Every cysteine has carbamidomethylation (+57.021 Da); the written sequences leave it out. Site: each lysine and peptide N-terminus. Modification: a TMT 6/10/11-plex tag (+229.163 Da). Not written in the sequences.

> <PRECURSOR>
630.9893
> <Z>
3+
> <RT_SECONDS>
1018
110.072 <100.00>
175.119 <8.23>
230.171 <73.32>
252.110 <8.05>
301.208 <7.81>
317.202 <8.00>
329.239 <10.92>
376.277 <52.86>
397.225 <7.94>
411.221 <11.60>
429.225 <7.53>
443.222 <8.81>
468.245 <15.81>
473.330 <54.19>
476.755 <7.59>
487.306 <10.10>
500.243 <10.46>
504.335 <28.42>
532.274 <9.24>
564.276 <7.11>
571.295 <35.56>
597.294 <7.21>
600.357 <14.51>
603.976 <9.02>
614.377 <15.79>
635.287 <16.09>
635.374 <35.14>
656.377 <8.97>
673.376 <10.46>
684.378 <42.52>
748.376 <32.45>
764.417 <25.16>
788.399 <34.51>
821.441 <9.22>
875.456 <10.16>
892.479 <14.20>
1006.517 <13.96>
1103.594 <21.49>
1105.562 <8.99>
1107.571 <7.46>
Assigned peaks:
ion	m/z
y(1) +K	376.277
y(2) +Q	504.335
y(3) +M	635.374
y(4) +E	764.417
y(5) +Q	892.479
y(6) +N	1006.517
b(3) +M[Oxidation]EE	635.287
b(4) +L	748.376
b(5)++ +H	443.222
b(6)++ +N	500.243
b(7)++ +Q	564.276
y(2)-NH3	487.306
y(5)-NH3	875.456
b(3)-CH4SO	571.295
b(4)-CH4SO	684.378
b(5)-CH4SO	821.441
int. HN	252.110
imm H	110.072
tag ion	230.171
Call: M[Oxidation]EELHNQEMQK
Match probability: 99%
Also possible: none close
Modified residues: oxidation on M1
Intensity explained: 65%
Organism: Homo sapiens
Order taken from the database: M1-E3

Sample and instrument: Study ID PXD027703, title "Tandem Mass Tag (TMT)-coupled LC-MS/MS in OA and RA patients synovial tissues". Sampled organism(s): Homo sapiens. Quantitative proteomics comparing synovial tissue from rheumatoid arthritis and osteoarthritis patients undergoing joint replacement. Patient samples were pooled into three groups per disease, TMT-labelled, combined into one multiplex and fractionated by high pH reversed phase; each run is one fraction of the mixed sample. Recorded for this sample: run type: fraction series; material: synovial tissue; mixed groups: rheumatoid arthritis pools and osteoarthritis pools; extract: high pH reversed-phase peptide fraction. Peptides were generated by digestion with trypsin. Setup: Q Exactive, HCD.